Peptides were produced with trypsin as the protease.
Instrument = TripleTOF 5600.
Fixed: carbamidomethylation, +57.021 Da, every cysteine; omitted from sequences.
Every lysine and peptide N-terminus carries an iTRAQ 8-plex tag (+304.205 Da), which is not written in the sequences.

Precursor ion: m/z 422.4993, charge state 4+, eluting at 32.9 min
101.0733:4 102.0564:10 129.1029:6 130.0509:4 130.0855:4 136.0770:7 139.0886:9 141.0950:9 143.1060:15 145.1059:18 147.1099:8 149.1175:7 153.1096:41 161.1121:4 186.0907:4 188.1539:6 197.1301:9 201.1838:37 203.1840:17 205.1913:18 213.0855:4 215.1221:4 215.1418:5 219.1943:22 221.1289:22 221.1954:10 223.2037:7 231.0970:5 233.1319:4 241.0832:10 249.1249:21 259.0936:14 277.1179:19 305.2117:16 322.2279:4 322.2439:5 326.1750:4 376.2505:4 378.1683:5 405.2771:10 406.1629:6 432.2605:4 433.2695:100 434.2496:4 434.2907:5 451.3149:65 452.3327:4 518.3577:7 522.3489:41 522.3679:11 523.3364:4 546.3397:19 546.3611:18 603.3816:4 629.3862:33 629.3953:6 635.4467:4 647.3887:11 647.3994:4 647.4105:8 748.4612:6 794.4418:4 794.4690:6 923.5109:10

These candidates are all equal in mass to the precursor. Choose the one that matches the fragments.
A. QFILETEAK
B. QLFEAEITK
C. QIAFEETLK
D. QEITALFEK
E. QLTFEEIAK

E. Matching the b and y ions to the spectrum gives 3 for A, 3 for B, 3 for C, 2 for D and 8 for E.

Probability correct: 0.99
Interpreted peaks: cleaved tag at 305.2117, a(1)+ at 405.2771, b(1)+ at 433.2695, y(1)-NH3+ at 434.2907, y(1)+ at 451.3149, a(2)+ at 518.3577, y(2)+ at 522.3489, b(2)+ at 546.3611, b(3)-H2O+ at 629.3953, y(3)+ at 635.4467, b(3)+ at 647.3994, b(4)+ at 794.4690, b(5)+ at 923.5109